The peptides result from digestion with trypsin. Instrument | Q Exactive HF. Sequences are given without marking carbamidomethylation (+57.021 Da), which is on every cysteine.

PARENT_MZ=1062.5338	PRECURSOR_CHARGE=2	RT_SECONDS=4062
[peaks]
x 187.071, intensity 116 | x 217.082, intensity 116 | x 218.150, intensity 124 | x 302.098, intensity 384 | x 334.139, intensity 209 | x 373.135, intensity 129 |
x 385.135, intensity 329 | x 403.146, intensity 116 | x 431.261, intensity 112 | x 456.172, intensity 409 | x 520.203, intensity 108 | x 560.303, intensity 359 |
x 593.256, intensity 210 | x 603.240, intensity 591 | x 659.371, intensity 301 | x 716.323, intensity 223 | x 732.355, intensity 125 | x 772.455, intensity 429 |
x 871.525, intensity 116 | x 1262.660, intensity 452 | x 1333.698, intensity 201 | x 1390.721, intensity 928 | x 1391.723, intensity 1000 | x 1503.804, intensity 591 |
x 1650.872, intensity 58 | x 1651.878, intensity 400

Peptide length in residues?
Length: 20 residues.

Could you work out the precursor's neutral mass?
First m/z − 1.00728, then × 2: 2123.053 Da.

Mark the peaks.
187.071 DA internal, 217.082 b2, 218.150 y2, 302.098 DAD internal, 334.139 DAF internal, 373.135 DADA internal, 385.135 b4-H2O, 403.146 b4, 431.261 y4, 456.172 b5-H2O, 560.303 y5, 603.240 b6-H2O, 659.371 y6, 716.323 b7-H2O, 772.455 y7, 871.525 y8, 1262.660 y11, 1333.698 y12, 1390.721 y13, 1391.723 y13 M+1, 1503.804 y14, 1650.872 y15

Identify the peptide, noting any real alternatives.
TDADAFLGAFQ(+0.98)DVLVENVAK - fairly confident

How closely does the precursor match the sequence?
Calc. m/z 1062.5284, error +5.1 ppm.

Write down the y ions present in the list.
y2, y4, y5, y6, y7, y8, y11, y12, y13, y14 and y15.